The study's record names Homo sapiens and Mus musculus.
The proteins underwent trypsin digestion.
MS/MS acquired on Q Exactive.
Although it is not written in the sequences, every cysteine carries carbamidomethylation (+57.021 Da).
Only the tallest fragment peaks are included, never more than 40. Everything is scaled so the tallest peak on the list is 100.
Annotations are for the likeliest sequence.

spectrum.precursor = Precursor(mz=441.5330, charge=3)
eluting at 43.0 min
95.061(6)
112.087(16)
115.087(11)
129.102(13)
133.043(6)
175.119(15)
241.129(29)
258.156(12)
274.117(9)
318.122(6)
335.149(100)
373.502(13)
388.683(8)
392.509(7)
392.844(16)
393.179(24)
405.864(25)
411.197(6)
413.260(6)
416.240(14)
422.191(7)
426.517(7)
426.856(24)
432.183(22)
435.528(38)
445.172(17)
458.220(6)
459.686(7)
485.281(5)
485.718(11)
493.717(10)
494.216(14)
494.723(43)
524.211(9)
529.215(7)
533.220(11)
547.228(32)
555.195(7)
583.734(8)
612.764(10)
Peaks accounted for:
112.087 → imm. R-NH3
133.043 → imm. C(cam)
175.119 → y1
241.129 → b2-NH3
258.156 → b2
274.117 → y4^2
318.122 → y2-NH3
335.149 → y2
388.683 → b5^2
432.183 → y6^2
435.528 → p-H2O^3
485.718 → b7-H2O^2
494.723 → b7^2
524.211 → y7-H2O^2
529.215 → y4-H2O
533.220 → y7^2
547.228 → y4
Proposed sequence: TRW[Oxidation]CRPDCR (confidence 90%)
Modified residues: oxidation on W3
Monoisotopic mass: 1321.5768 Da
Precursor neutral mass: 1321.577 Da
Order not fixed by the main ion series: T1-R2, C4-R5, P6-D7